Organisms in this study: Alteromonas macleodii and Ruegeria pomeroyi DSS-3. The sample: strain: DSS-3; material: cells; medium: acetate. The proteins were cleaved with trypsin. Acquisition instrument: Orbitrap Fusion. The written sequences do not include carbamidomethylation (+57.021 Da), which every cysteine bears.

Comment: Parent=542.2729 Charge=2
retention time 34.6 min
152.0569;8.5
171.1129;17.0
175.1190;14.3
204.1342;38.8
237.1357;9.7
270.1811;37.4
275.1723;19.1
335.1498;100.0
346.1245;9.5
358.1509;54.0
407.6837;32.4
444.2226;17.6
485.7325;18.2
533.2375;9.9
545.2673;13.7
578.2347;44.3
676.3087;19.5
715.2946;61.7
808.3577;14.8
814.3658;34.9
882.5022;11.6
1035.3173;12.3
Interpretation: IGVVHQDCR [confident]
Mods: only the fixed ones
Chemical formula: C44H74N16O14S
Error: +2.0 ppm
Share of listed intensity explained: 71%
Neutral mass: 1082.531 Da
Stretches of unproven order: Q6-D7
Ions assigned:
175.1190	y1+ +R
335.1498	y2+ +C
578.2347	y4+ +QD
715.2946	y5+ +H
358.1509	y5++
814.3658	y6+ +V
407.6837	y6++
485.7325	y8++ +GV
171.1129	b2+ +IG
270.1811	b3+ +V
237.1357	internal VH